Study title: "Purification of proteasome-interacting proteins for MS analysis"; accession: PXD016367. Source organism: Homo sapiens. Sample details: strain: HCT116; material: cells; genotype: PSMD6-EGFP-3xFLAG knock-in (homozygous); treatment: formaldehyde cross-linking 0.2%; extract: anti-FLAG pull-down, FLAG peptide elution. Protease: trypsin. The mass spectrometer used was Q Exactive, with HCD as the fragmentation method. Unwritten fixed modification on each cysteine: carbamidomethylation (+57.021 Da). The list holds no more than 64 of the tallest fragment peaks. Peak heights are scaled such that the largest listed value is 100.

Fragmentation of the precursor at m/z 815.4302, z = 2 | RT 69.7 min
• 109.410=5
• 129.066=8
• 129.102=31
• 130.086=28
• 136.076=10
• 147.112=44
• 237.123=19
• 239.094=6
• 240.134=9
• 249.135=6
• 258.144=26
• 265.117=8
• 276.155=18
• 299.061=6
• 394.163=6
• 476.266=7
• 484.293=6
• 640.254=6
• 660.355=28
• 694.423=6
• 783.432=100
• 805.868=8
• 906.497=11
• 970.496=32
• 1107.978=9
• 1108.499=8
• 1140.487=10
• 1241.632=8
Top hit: (+26.02)-RITSPLM(+15.99)EPSSIEK [leaning]
Peak annotations: {"783.432": "prec-CH4SO++", "147.112": "y1", "970.496": "b8", "129.102": "y1-H2O", "130.086": "y1-NH3", "660.355": "y6", "258.144": "y2-H2O", "276.155": "y2", "906.497": "b8-CH4SO", "1241.632": "b11", "476.266": "y4", "484.293": "b4", "694.423": "b6"}